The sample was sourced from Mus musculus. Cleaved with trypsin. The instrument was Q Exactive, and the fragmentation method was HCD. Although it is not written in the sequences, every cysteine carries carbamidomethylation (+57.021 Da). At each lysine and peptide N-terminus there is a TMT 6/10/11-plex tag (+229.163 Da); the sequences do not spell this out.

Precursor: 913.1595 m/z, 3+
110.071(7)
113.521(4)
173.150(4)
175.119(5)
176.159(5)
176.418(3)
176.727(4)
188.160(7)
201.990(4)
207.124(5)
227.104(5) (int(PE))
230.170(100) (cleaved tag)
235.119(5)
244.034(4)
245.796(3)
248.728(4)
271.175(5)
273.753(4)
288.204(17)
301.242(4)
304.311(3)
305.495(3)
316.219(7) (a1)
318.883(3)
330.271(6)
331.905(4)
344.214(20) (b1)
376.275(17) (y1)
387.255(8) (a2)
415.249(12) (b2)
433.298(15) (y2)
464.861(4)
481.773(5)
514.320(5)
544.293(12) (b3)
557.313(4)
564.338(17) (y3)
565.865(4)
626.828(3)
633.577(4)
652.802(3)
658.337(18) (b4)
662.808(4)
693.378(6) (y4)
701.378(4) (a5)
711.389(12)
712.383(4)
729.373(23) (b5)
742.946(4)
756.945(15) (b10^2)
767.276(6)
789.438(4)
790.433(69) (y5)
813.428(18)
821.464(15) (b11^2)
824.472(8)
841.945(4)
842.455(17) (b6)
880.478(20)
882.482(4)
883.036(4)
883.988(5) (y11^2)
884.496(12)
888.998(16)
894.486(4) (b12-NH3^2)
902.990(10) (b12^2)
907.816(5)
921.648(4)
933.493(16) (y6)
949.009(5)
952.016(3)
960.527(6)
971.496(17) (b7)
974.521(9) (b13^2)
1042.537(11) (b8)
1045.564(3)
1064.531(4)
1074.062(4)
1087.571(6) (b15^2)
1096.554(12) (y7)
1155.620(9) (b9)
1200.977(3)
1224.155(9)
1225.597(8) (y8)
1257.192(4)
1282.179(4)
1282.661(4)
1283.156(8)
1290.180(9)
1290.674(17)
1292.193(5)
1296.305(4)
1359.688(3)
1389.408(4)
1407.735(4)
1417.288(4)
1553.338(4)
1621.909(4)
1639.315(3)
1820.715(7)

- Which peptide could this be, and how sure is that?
  NAENAIEALKEYE[Methyl]PEMGK - fairly high, 90%

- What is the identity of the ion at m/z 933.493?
  You are looking at y6 at m/z 933.493, which corresponds to the last 6 residues (EPEMGK), charge 1+.

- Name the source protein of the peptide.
  Sarcoplasmic/endoplasmic reticulum calcium ATPase 1 (Atp2a1, Q8R429), residues 111 to 128 (not unique: other genes encoding it, 1).

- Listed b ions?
  b1, b2, b3, b4, b5, b6, b7, b8, b9, b10, b11, b12, b13 and b15.